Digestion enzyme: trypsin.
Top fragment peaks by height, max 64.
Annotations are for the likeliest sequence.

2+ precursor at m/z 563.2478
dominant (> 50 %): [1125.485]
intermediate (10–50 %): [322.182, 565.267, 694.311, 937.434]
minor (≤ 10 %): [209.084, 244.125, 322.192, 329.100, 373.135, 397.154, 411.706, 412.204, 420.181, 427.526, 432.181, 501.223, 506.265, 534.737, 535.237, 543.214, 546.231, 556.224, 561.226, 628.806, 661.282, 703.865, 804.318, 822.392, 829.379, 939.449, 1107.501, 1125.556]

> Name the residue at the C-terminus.
Arginine, R.

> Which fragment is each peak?
| m/z | ion |
|---|---|
| 322.192 | y(2) |
| 565.267 | y(5) |
| 694.311 | y(6) |
| 822.392 | y(7) |
| 411.706 | y(7)²⁺ |
| 937.434 | y(8) |
| 534.737 | y(9)²⁺ |
| 432.181 | b(4) |
| 561.226 | b(5) |
| 804.318 | b(8) |
| 420.181 | y(3)-NH3 |
| 543.214 | b(5)-H2O |
| 1125.485 | prec |
| 373.135 | int(EGAD) |
| 535.237 | y(9)²⁺ 13C |

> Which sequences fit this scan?
GMDKEGADFR
Assignment confidence: firm, 99%
Other possibilities: n/a

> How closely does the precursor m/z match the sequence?
The computed m/z is 563.2533; the error is therefore -9.8 ppm.

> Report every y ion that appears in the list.
y2, y5, y6, y7, y8 and y9.

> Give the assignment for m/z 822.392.
The ion at m/z 822.392 is y(7), corresponding to the last 7 residues (KEGADFR), charge 1+.